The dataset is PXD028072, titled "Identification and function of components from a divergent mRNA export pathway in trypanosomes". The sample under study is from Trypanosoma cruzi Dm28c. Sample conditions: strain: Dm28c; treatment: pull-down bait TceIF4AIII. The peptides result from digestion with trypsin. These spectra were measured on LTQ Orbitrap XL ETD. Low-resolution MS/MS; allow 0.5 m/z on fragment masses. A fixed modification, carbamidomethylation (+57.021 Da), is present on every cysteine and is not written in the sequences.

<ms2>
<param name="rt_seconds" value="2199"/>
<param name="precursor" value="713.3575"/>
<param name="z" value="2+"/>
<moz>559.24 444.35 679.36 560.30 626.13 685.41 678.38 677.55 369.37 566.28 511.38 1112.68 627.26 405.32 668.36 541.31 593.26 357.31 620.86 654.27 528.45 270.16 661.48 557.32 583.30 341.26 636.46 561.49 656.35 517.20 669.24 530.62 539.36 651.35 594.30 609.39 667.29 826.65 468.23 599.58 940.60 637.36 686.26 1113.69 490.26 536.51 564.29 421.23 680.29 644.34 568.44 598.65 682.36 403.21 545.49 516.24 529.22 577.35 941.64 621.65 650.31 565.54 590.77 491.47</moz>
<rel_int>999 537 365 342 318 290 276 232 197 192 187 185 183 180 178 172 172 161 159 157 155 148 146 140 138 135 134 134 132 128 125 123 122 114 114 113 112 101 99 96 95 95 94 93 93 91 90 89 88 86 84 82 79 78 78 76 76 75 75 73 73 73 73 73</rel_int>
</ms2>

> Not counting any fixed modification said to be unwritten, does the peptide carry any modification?
The answer is no.

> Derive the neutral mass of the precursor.
1424.700 Da; that is (m/z − 1.00728) times 2.

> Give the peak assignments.
y4 = 444.35 | y5 +D = 559.24 | y7++ +PG = 357.31 | y8 +I = 826.65 | y9 +N = 940.60 | y10++ +D = 528.45 | y11 +G = 1112.68 | y13++ +GA = 620.86 | y14++ +A = 656.35 | y5-H2O = 541.31 | b6-H2O = 468.23 | b7-NH3 or y12-H2O++ = 583.30 | y5 M+1 = 560.30 | y11 M+1 = 1113.69

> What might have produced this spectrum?
NAGAGDNIPGDVVAR [0.99]

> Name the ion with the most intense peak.
That peak, m/z 559.24, is y5: the last 5 residues (DVVAR), charge 1+.

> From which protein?
C2 domain-containing protein (TCDM_06709, V5BG00), residues 729 to 743.

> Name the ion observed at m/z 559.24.
m/z 559.24 is labelled y5, which refers to the last 5 residues (DVVAR), charge 1+.

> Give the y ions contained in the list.
y4, y5, y7, y8, y9, y10, y11, y13 and y14.